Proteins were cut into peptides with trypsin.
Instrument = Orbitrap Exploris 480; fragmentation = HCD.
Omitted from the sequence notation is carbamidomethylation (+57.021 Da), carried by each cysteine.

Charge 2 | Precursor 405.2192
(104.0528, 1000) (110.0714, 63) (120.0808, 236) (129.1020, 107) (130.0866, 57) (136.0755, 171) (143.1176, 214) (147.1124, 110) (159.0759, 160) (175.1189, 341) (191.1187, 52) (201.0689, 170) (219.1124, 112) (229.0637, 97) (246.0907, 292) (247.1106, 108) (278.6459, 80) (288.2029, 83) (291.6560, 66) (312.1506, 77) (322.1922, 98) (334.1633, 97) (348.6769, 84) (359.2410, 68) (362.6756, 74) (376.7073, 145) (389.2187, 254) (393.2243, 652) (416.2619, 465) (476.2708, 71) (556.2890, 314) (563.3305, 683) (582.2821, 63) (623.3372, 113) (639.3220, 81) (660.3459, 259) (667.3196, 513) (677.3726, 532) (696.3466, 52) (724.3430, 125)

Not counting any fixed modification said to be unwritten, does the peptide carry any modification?
Yes, report oxidation on M1.

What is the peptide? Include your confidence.
M(+15.99)VLGAFR
Posterior probability: 0.90

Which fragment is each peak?
104.05 (immonium M), 563.33 (y5+), 393.22 (y3+), 175.12 (y1+), 389.22 (LGAF internal), 120.08 (immonium F), 247.11 (b2+)